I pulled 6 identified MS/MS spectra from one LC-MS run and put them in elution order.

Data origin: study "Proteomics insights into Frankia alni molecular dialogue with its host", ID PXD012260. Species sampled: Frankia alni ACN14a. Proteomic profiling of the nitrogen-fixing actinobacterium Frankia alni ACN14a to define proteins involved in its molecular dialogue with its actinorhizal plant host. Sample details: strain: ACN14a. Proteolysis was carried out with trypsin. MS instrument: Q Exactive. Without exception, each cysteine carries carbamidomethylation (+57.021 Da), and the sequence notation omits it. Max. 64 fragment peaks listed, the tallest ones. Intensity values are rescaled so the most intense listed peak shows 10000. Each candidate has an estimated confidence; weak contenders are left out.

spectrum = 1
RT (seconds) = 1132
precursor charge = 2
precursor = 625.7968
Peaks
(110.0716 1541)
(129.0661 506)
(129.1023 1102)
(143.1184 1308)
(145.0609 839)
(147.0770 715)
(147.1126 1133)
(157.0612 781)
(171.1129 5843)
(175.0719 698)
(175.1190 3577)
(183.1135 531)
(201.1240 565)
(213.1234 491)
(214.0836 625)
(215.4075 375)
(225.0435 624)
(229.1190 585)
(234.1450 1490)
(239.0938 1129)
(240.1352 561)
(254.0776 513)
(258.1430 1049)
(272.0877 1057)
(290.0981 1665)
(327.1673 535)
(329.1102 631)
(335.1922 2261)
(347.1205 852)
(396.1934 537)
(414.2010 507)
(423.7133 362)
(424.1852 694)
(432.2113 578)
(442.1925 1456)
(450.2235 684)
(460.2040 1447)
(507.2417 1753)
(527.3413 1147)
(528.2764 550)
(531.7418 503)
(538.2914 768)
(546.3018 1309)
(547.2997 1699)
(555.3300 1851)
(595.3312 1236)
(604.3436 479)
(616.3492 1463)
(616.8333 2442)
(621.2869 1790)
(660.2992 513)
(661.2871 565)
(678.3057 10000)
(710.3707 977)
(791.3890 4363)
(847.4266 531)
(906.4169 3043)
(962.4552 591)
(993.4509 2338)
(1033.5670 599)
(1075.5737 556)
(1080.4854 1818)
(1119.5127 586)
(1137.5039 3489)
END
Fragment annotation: 147.1126 is y1 +K, 234.1450 is y2 +S, 335.1922 is y3 +T, 450.2235 is y4 +D, 507.2417 is y5 +G, 621.2869 is y6 +N, 678.3057 is y7 +G, 791.3890 is y8 +L, 906.4169 is y9 +D, 993.4509 is y10 +S, 1080.4854 is y11 +S, 1137.5039 is y12 +G, 171.1129 is b2 +LG, 258.1430 is b3 +S, 460.2040 is b5 +SD, 129.1023 is y1-H2O, 432.2113 is y4-H2O, 660.2992 is y7-H2O, 531.7418 is y11-H2O++, 240.1352 is b3-H2O, 327.1673 is b4-H2O, 442.1925 is b5-H2O, 143.1184 is a2, 145.0609 is int. GS, 147.0770 is int. SS-CO, 157.0612 is int. SS-H2O, 175.0719 is int. SS, 201.1240 is int. DL-CO, 229.1190 is int. DL, 272.0877 is int. SSD-H2O, 290.0981 is int. SSD, 347.1205 is int. GSSD
Peptide candidates:
  LGSSDLGNGDTSK (0.99)
Mods: none
Error: +0.3 ppm
Backbone bonds with an ion: 12 of 12
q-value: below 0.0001
Organism: Frankia alni

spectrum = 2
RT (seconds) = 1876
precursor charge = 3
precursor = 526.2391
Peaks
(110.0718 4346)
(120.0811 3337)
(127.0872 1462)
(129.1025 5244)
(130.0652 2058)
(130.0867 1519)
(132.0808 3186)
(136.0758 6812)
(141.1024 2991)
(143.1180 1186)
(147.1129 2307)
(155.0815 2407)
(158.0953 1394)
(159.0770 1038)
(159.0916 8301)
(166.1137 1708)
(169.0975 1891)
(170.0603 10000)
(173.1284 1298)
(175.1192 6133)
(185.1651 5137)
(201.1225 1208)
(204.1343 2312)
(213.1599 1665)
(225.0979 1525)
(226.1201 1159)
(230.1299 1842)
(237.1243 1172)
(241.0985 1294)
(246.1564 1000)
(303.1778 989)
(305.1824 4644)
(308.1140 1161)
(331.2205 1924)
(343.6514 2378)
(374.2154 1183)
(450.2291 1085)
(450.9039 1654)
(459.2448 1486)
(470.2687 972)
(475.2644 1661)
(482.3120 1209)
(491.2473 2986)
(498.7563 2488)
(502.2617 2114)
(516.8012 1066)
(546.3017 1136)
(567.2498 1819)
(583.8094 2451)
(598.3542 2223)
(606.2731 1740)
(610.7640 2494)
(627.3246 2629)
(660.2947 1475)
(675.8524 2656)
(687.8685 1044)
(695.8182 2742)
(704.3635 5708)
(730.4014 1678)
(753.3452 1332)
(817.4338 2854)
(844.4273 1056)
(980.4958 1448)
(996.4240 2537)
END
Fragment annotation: 147.1129 is y1 +K, 204.1343 is y2 +G, 305.1824 is y3 +T, 491.2473 is y5 +AD, 606.2731 is y6 +D, 753.3452 is y7 +F, 996.4240 is y9 +DQ, 567.2498 is y10++ +H, 610.7640 is y11++ +S, 660.2947 is y12++ +V, 695.8182 is y13++ +A, 129.1025 is y1-H2O, 130.0867 is y1-NH3, 237.1243 is y5-H2O++, 230.1299 is a2, 110.0718 is imm(H), 120.0811 is imm(F), 159.0916 is imm(W)
Peptide candidates:
  WAVSHDQFDADTGK (0.99)
Mods: none
Error: +0.1 ppm
Backbone bonds with an ion: 11 of 13
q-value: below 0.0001
Organism: Frankia alni
Likely also present: KTGTPLYSGTIFHR, charge 3, m/z 526.62; its peaks: 175.1192 is y1, 459.2448 is y3, 598.3542 is b6, 730.4014 is y6, 817.4338 is y7, 980.4958 is y8

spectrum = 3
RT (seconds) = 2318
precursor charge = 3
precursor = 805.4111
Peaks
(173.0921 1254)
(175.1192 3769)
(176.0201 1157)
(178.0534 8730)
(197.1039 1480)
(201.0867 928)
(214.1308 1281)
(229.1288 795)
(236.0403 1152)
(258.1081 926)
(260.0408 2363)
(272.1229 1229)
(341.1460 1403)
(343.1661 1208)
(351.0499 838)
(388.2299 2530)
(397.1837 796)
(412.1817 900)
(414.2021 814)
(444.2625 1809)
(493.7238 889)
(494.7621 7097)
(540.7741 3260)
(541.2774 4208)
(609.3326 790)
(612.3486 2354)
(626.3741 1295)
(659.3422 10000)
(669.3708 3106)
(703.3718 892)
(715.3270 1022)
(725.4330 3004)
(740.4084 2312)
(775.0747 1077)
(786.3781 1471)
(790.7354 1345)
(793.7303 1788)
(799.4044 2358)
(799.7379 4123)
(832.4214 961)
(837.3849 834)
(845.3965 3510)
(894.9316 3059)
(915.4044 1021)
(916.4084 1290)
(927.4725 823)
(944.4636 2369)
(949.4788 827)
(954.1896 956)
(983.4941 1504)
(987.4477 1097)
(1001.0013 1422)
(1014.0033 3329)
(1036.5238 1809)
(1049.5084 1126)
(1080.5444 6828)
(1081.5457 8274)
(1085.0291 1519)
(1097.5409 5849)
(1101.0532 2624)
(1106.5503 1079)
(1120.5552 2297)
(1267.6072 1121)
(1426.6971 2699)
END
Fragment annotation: 175.1192 is y1 +R, 388.2299 is y4 +AAA, 703.3718 is y7 +SVE, 832.4214 is y8 +E, 494.7621 is y9++ +R, 659.3422 is y12++ +LTD, 845.3965 is y15++ +PCD, 894.9316 is y16++ +V, 944.4636 is y17++ +V, 1001.0013 is y18++ +L, 1036.5238 is y19++ +A, 1101.0532 is y20++ +E, 214.1308 is b2 +GR, 343.1661 is b3 +E, 414.2021 is b4 +A, 626.3741 is b6 +LV, 725.4330 is b7 +V, 1097.5409 is b10 +PCD, 1426.6971 is b13 +LTD, 949.4788 is b17++, 1014.0033 is b18++ +E, 1049.5084 is b19++ +A, 1085.0291 is b20++ +A, 1120.5552 is b21++ +A, 229.1288 is y2-NH3, 197.1039 is b2-NH3, 397.1837 is b4-NH3, 609.3326 is b6-NH3, 799.4044 is p-H2O+++, 799.7379 is p-NH3+++, 173.0921 is int. EA-CO, 201.0867 is int. EA, 272.1229 is int. EAA
Peptide candidates:
  GREALVVPCDLTDRESVEAAAR (0.99)
Mods: only the fixed ones
Error: +3.9 ppm
Backbone bonds with an ion: 15 of 21
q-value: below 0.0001
Organism: Frankia alni

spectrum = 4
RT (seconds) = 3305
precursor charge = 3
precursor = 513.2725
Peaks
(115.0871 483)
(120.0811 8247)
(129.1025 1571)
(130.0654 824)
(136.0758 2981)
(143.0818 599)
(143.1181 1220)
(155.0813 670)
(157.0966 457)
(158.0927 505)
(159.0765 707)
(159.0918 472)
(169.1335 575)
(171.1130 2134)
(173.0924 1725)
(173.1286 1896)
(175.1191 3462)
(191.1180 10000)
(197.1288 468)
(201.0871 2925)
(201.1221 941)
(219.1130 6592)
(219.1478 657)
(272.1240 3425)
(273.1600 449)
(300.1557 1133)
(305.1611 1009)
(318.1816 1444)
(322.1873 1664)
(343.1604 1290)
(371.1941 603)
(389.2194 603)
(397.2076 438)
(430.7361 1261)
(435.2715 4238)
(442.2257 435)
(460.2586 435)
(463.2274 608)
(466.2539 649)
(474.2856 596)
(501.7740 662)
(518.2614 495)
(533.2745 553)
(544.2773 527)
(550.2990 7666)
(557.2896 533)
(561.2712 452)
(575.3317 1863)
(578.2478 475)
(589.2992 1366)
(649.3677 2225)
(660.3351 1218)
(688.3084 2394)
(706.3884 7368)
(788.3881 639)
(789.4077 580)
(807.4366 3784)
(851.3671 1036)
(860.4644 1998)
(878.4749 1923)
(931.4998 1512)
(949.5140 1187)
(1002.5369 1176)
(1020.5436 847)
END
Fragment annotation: 175.1191 is y1 +R, 322.1873 is y2 +F, 435.2715 is y3 +I, 550.2990 is y4 +D, 649.3677 is y5 +V, 706.3884 is y6 +G, 807.4366 is y7 +T, 878.4749 is y8 +A, 949.5140 is y9 +A, 1020.5436 is y10 +A, 219.1130 is b2 +AF, 318.1816 is b3 +V, 389.2194 is b4 +A, 518.2614 is b5 +E, 589.2992 is b6 +A, 660.3351 is b7 +A, 158.0927 is y1-NH3, 305.1611 is y2-NH3, 533.2745 is y4-NH3, 860.4644 is y8-H2O, 430.7361 is y8-H2O++, 931.4998 is y9-H2O, 466.2539 is y9-H2O++, 1002.5369 is y10-H2O, 501.7740 is y10-H2O++, 191.1180 is a2, 115.0871 is int. AA-CO, 129.1025 is int. GV-CO, 143.0818 is int. AA, 143.1181 is int. VA-CO, 155.0813 is int. AT-H2O, 157.0966 is int. GV, 159.0765 is int. TG, 171.1130 is int. VA, 173.0924 is int. AT, 201.0871 is int. AE, 272.1240 is int. AEA, 300.1557 is int. VAE, 343.1604 is int. AEAA, 371.1941 is int. VAEA, 120.0811 is imm(F)
Peptide candidates:
  AFVAEAAATGVDIFR (0.99)
Mods: none
Error: +1.3 ppm
Backbone bonds with an ion: 13 of 14
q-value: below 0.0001
Organism: Frankia alni
Likely also present: RIGMDDYLTWLR, charge 3, m/z 513.60; its peaks: 474.2856 is y3, 575.3317 is y4, 688.3084 is b6, 851.3671 is b7

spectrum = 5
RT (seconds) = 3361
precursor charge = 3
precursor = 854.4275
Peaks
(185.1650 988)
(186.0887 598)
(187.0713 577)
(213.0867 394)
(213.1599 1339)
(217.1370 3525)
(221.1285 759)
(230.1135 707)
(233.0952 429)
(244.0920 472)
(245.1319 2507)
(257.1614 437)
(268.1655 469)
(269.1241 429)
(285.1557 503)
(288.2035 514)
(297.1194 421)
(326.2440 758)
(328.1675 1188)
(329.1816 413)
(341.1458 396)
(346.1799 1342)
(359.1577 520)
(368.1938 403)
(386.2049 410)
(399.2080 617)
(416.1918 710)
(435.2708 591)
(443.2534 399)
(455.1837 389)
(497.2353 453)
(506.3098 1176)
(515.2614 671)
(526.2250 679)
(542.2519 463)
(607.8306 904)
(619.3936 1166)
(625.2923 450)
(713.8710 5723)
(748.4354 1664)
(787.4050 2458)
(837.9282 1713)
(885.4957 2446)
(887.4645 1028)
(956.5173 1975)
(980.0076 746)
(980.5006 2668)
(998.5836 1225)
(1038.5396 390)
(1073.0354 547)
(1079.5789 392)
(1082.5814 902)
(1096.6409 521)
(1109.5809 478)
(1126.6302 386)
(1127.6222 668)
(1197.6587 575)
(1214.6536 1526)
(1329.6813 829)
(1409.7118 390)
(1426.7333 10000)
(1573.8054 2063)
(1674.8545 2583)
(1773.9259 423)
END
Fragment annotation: 288.2035 is y2 +LR, 435.2708 is y3 +F, 506.3098 is y4 +A, 619.3936 is y5 +I, 748.4354 is y6 +E, 885.4957 is y7 +H, 443.2534 is y7++, 998.5836 is y8 +L, 1127.6222 is y9 +E, 1214.6536 is y10 +S, 607.8306 is y10++, 1329.6813 is y11 +D, 1426.7333 is y12 +P, 713.8710 is y12++, 1573.8054 is y13 +F, 787.4050 is y13++, 1674.8545 is y14 +T, 837.9282 is y14++, 1773.9259 is y15 +V, 887.4645 is y15++, 980.0076 is y18++ +GGA, 1073.0354 is y20++ +GE, 245.1319 is b2 +LM, 346.1799 is b3 +T, 1409.7118 is y12-NH3, 328.1675 is b3-H2O, 399.2080 is b4-H2O, 217.1370 is a2, 186.0887 is int. GGA, 187.0713 is int. GE, 213.0867 is int. PD, 230.1135 is int. TAG, 233.0952 is int. MT, 244.0920 is int. GEG, 285.1557 is int. GGAV, 329.1816 is int. GAVT, 359.1577 is int. TAGE
Peptide candidates:
  LMTAGEGGAVTFPDSELHEIAFLR (0.99)
Mods: none
Error: -1.0 ppm
Backbone bonds with an ion: 18 of 23
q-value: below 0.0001
Organism: Frankia alni

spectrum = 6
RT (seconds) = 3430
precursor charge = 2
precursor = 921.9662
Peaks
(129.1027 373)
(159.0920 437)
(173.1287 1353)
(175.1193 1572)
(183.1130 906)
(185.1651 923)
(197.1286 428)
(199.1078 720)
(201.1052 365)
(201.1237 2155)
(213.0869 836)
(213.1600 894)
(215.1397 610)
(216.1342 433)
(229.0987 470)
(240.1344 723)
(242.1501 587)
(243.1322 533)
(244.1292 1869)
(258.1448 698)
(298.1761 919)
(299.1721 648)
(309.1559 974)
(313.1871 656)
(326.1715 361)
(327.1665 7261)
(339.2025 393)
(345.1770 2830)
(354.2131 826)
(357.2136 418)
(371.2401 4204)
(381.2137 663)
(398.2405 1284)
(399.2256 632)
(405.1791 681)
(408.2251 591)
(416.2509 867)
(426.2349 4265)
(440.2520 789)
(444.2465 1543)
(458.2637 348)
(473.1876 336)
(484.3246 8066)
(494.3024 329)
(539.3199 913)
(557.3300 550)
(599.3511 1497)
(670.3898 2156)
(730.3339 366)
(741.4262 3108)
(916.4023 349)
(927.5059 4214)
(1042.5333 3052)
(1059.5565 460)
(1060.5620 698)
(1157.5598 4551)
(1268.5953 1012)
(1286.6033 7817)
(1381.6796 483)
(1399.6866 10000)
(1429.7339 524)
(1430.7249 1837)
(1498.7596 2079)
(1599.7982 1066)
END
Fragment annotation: 175.1193 is y1 +R, 371.2401 is y3 +PV, 484.3246 is y4 +L, 599.3511 is y5 +D, 670.3898 is y6 +A, 741.4262 is y7 +A, 927.5059 is y8 +W, 1042.5333 is y9 +D, 1157.5598 is y10 +D, 1286.6033 is y11 +E, 1399.6866 is y12 +L, 1498.7596 is y13 +V, 1599.7982 is y14 +T, 244.1292 is b3 +SGV, 345.1770 is b4 +T, 444.2465 is b5 +V, 557.3300 is b6 +L, 354.2131 is y3-NH3, 1268.5953 is y11-H2O, 1381.6796 is y12-H2O, 327.1665 is b4-H2O, 426.2349 is b5-H2O, 539.3199 is b6-H2O, 216.1342 is a3, 416.2509 is a5, 173.1287 is int. VT-CO, 183.1130 is int. VT-H2O, 185.1651 is int. VL-CO, 197.1286 is int. PV, 201.1237 is int. VT, 213.1600 is int. VL, 215.1397 is int. LE-CO, 240.1344 is int. GVT-H2O, 243.1322 is int. LE, 258.1448 is int. GVT, 326.1715 is int. DLP, 357.2136 is int. GVTV, 473.1876 is int. LEDD, 159.0920 is imm(W)
Peptide candidates:
  SGVTVLEDDWAADLPVR (0.99)
Mods: none
Error: +1.0 ppm
Backbone bonds with an ion: 13 of 16
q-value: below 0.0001
Organism: Frankia alni